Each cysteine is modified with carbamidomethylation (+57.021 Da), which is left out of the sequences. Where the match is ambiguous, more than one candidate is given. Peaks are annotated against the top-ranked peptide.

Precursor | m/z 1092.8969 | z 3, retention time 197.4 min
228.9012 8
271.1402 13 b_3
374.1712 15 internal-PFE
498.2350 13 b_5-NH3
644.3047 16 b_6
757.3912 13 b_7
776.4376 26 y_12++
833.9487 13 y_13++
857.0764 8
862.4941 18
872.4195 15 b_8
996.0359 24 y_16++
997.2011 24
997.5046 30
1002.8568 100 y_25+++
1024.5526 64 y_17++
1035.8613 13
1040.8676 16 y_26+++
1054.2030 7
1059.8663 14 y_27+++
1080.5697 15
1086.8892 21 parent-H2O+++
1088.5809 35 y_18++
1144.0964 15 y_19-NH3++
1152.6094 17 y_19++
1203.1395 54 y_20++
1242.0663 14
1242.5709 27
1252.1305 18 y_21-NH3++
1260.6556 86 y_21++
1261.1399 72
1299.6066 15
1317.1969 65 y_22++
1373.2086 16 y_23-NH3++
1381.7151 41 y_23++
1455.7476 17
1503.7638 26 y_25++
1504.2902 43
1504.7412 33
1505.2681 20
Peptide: VGNPFELDTQQGPQVDKEQFERILGYIR
Confidence: high
Mods: none; Chemical formula: C146H226N40O46; Monoisotopic mass: 3275.6575 Da; Mass error: +3.5 ppm; Bond coverage: 13 of 27; Organism: Mus musculus; Neutral mass: 3275.669 Da; Order not fixed by the main ion series: P4-F5, P13-V15, K17-R28

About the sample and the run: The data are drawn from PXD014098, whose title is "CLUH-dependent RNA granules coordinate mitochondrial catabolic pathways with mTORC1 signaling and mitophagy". Material from Mus musculus was analysed. Sample details: material: primary hepatocytes; genotype: liver-specific Cluh knockout. Digestion enzyme: trypsin. Instrument = Q Exactive; fragmentation = HCD.